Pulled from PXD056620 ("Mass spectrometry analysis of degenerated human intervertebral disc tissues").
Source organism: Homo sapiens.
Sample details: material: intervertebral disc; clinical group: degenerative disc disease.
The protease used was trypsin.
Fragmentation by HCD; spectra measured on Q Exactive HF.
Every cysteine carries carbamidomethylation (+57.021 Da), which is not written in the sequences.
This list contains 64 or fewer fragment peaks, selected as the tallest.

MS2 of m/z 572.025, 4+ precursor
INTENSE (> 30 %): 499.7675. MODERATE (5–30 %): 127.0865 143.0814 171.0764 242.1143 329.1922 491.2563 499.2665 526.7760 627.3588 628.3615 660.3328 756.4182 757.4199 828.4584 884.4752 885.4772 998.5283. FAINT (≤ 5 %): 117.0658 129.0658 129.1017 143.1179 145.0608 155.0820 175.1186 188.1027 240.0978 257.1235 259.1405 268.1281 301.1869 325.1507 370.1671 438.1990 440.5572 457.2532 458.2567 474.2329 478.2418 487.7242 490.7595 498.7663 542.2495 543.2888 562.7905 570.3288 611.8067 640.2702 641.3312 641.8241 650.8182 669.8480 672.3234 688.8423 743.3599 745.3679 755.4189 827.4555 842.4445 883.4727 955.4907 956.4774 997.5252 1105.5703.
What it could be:
  VGPP[+15.9949]GSNGNP[+15.9949]GPP[+15.9949]GPP[+15.9949]GPSGKDGPK, 0.30
Assigned peaks:
129.1017,a2
301.1869,y3
440.5572,y14+++
478.2418,y10++
526.7760,y11++
611.8067,y13++
660.3328,y14++
688.8423,y15++
745.3679,y16++
842.4445,y9
955.4907,y10